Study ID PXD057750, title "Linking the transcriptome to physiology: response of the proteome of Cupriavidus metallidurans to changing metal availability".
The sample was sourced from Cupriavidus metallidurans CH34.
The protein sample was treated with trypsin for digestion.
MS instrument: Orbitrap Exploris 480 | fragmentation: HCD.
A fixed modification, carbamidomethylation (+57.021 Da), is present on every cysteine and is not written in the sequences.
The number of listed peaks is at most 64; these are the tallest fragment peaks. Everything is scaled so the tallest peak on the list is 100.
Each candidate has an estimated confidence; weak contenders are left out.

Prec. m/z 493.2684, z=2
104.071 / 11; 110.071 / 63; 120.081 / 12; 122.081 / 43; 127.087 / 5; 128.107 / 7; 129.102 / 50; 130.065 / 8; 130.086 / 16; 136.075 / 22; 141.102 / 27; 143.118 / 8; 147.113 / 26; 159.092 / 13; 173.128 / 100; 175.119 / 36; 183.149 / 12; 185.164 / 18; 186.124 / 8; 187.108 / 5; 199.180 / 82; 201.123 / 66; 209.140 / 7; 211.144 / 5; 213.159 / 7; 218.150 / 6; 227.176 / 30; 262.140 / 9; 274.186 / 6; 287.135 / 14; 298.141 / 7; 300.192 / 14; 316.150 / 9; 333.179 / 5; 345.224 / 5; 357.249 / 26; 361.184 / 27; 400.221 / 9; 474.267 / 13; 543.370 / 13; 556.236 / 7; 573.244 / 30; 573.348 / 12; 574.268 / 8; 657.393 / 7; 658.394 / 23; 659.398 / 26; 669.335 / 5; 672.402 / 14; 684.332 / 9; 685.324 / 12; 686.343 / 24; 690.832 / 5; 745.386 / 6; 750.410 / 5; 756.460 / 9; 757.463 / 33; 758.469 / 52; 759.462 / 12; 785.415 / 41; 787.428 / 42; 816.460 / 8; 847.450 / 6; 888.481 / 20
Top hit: TVVLPDGER
How sure: high, 98%
Could also be: none
Mods: none; Theoretical neutral mass: 984.5240 Da; Matched intensity: 26%; Organism: Cupriavidus metallidurans; Measured neutral mass: 984.522 Da; Stretches of unproven order: T1-V2, P5-D6, G7-E8
Assigned peaks: 173.128 = a2, 175.119 = y1, 201.123 = b2, 287.135 = y5 2+, 300.192 = b3, 361.184 = y3, 556.236 = y5-NH3, 686.343 = y6, 785.415 = y7